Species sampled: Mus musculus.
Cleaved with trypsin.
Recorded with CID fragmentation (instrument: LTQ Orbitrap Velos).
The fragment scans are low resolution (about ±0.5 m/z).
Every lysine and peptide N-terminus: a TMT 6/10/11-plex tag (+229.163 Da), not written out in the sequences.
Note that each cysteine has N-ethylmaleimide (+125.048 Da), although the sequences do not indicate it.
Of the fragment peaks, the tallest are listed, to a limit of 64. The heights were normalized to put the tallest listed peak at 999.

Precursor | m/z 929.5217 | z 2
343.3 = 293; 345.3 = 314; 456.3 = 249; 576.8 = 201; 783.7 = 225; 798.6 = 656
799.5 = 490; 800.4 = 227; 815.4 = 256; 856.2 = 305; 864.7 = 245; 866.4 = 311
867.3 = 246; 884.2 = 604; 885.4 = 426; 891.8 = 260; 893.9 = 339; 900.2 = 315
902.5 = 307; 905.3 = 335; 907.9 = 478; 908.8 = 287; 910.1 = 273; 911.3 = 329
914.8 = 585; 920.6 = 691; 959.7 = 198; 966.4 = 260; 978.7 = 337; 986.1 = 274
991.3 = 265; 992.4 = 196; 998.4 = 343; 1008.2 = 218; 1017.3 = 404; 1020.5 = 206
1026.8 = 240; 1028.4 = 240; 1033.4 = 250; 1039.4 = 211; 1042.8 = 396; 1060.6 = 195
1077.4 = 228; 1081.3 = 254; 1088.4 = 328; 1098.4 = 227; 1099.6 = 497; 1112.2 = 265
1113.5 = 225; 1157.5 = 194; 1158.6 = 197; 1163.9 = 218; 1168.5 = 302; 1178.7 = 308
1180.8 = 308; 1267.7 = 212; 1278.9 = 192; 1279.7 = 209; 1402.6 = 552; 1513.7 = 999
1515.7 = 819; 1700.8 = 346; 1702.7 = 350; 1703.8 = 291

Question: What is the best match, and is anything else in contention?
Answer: LLCNSLTSVLDAVR
Probability: 99%

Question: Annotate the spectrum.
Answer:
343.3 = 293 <b1>; 345.3 = 314 <y3>; 456.3 = 249 <b2>; 576.8 = 201 <unassigned>; 783.7 = 225 <unassigned>; 798.6 = 656 <unassigned>
799.5 = 490 <unassigned>; 800.4 = 227 <unassigned>; 815.4 = 256 <unassigned>; 856.2 = 305 <unassigned>; 864.7 = 245 <unassigned>; 866.4 = 311 <unassigned>
867.3 = 246 <unassigned>; 884.2 = 604 <unassigned>; 885.4 = 426 <unassigned>; 891.8 = 260 <unassigned>; 893.9 = 339 <unassigned>; 900.2 = 315 <unassigned>
902.5 = 307 <unassigned>; 905.3 = 335 <unassigned>; 907.9 = 478 <unassigned>; 908.8 = 287 <unassigned>; 910.1 = 273 <unassigned>; 911.3 = 329 <unassigned>
914.8 = 585 <unassigned>; 920.6 = 691 <parent-H2O^2>; 959.7 = 198 <unassigned>; 966.4 = 260 <unassigned>; 978.7 = 337 <unassigned>; 986.1 = 274 <unassigned>
991.3 = 265 <unassigned>; 992.4 = 196 <unassigned>; 998.4 = 343 <b6>; 1008.2 = 218 <unassigned>; 1017.3 = 404 <unassigned>; 1020.5 = 206 <unassigned>
1026.8 = 240 <unassigned>; 1028.4 = 240 <unassigned>; 1033.4 = 250 <unassigned>; 1039.4 = 211 <unassigned>; 1042.8 = 396 <unassigned>; 1060.6 = 195 <y10>
1077.4 = 228 <unassigned>; 1081.3 = 254 <unassigned>; 1088.4 = 328 <unassigned>; 1098.4 = 227 <unassigned>; 1099.6 = 497 <b7>; 1112.2 = 265 <unassigned>
1113.5 = 225 <unassigned>; 1157.5 = 194 <y11-NH3>; 1158.6 = 197 <a8>; 1163.9 = 218 <unassigned>; 1168.5 = 302 <b8-H2O>; 1178.7 = 308 <unassigned>
1180.8 = 308 <unassigned>; 1267.7 = 212 <b9-H2O>; 1278.9 = 192 <unassigned>; 1279.7 = 209 <unassigned>; 1402.6 = 552 <y12>; 1513.7 = 999 <b11>
1515.7 = 819 <y13>; 1700.8 = 346 <unassigned>; 1702.7 = 350 <unassigned>; 1703.8 = 291 <unassigned>

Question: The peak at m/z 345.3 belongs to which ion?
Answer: Identity of m/z 345.3: y3 - the last 3 residues (AVR), charge 1+.

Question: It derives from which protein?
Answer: Gem (Nuclear organelle) associated protein 4 (Gemin4, Q6P6L6), residues 942 to 955.

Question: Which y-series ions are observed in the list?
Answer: y3, y10, y12 and y13.

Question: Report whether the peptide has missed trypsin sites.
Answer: No, none.